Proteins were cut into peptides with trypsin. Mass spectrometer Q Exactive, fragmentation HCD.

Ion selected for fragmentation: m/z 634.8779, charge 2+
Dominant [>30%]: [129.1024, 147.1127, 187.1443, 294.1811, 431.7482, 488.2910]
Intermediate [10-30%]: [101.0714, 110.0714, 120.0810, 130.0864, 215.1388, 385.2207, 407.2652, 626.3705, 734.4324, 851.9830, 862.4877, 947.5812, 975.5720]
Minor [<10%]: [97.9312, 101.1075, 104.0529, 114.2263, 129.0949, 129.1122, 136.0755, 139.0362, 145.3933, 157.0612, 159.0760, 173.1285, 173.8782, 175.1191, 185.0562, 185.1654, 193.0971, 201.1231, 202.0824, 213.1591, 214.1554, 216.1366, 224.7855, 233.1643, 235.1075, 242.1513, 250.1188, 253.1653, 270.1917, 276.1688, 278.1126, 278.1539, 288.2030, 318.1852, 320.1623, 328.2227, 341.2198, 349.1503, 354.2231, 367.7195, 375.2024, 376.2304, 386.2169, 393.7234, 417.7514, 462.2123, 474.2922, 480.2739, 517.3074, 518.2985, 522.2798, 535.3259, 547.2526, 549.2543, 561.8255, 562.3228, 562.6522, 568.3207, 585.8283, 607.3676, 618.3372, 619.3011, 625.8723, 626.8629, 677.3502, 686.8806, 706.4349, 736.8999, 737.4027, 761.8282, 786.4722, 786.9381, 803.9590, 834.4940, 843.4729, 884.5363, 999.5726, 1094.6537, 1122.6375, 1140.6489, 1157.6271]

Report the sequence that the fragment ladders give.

Neutral mass 1267.741 Da (precursor m/z 634.8779, 2+).

Series: y; read from: C-terminus; start: water plus a proton (19.018):
y1 147.1127: +128.0949 = K
y2 294.1811: +147.0684 = F
y3 407.2652: +113.0841 = L/I
y4 535.3259: +128.0607 = Q
y? 884.5363: +349.2104 = a gap of unknown composition
y? 999.5726: +115.0363 = D
The gap from the last y ion to the whole peptide (MH+) is 269.18, which corresponds to a gap consistent with L/I + R

b series from the N-terminal end, starting value H+ (1.007):
b2 270.1917: +269.1844 = a gap consistent with L/I + R
b3 385.2207: +115.0290 = D
b4 522.2798: +137.0591 = H
b6 734.4324: +212.1526 = a gap consistent with L/I + V
b7 862.4877: +128.0553 = Q
b8 975.5720: +113.0843 = L/I
b9 1122.6375: +147.0655 = F
Remainder from the last b ion to MH+ minus water: 128.10 = K

What the steps support is <269.1844>DH<212.1526>QLFK; they leave the rest open. Leu and Ile weigh the same, so both are written L.

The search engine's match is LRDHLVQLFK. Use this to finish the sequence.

Gap 269.1844 -> LR (269.185)
Gap 212.1526 -> LV (212.152)
The peptide's calculated mass is 1267.740 Da.

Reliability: near certain, 99%
Peak assignments: y1 = 147.1127, y2 = 294.1811, y3 = 407.2652, y4 = 535.3259, y7 = 884.5363, y8 = 999.5726, b2 = 270.1917, b3 = 385.2207, b4 = 522.2798, b5^2+ = 318.1852, b6 = 734.4324, b6^2+ = 367.7195, b7 = 862.4877, b7^2+ = 431.7482, b8 = 975.5720, b8^2+ = 488.2910, b9 = 1122.6375, b9^2+ = 561.8255, y1-H2O = 129.1024, y1-NH3 = 130.0864, y2-H2O = 276.1688, y4-NH3 = 518.2985, b2-NH3 = 253.1653, b5-NH3 = 618.3372, a6 = 706.4349, a7 = 834.4940, a8 = 947.5812, a9 = 1094.6537, prec-H2O^2+ = 625.8723, prec-NH3^2+ = 626.3705, LV-CO internal = 185.1654, LV internal = 213.1591, QL-CO internal = 214.1554, QL internal = 242.1513, LVQ internal = 341.2198, immonium Q = 101.0714, immonium K = 101.1075, immonium H = 110.0714, immonium F = 120.0810, immonium R = 129.1122, b9^2+ iso1 = 562.3228